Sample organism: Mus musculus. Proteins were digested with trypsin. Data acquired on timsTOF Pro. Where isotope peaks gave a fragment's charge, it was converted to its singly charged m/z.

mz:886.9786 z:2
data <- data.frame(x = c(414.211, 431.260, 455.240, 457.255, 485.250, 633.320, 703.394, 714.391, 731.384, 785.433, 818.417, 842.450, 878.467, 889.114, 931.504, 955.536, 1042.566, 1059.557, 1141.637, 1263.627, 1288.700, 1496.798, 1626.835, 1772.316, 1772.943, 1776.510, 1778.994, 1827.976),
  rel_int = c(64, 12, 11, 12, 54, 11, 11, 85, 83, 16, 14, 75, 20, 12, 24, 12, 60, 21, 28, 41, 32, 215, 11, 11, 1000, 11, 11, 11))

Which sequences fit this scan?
{"YIHAFVSLGAPWGGVAK": 0.99}

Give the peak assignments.
414.211: b3, 431.260: y5, 455.240: int. HAFV, 457.255: b8-H2O(2+), 485.250: b4, 703.394: a6, 714.391: y7, 731.384: b6, 785.433: y8, 818.417: b7, 842.450: y9, 878.467: parent-NH3(2+), 931.504: b8, 955.536: y10, 1042.566: y11, 1059.557: b10, 1141.637: y12, 1288.700: y13, 1496.798: y15, 1626.835: b16, 1772.943: parent